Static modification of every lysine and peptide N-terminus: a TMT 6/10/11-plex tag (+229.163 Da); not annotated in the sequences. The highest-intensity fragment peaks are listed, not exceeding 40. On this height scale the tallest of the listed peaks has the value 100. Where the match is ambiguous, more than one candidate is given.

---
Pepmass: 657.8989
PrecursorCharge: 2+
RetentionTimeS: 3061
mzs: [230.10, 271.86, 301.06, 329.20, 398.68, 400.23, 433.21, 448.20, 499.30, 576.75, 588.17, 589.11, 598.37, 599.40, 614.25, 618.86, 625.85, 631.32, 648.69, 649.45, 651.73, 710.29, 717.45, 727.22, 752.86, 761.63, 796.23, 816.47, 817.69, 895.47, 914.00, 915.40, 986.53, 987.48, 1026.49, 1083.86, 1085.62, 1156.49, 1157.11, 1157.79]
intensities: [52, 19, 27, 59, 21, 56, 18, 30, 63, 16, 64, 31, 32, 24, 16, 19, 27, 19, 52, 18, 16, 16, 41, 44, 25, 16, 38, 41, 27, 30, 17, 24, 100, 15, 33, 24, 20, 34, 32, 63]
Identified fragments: 301.06 = a1, 329.20 = b1, 400.23 = b2, 499.30 = b3, 588.17 = y6, 589.11 = y6 iso1, 598.37 = b4, 648.69 = p-H2O++, 717.45 = y7, 727.22 = b5, 816.47 = y8, 895.47 = b7-H2O, 915.40 = y9, 986.53 = y10, 987.48 = y10 iso1, 1026.49 = b8, 1083.86 = b9
Rank 1: VAVVESVIGGR
Est. probability: 99%
Precursor mass error: -2.8 ppm
Cleavages seen: 7 of 10
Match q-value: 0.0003
Source protein: MBT domain-containing protein 1 (MBTD1, Q05BQ5)
Position in protein: 304-314
Order not shown by the fragments: S6-I8, G10-R11

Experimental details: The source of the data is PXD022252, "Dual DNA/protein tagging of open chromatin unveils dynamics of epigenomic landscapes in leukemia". This sample is of Homo sapiens origin. The protein sample was treated with trypsin for digestion. Peptides were fragmented with CID and the spectra were recorded on LTQ Orbitrap. Fragment m/z values are accurate only to about 0.5.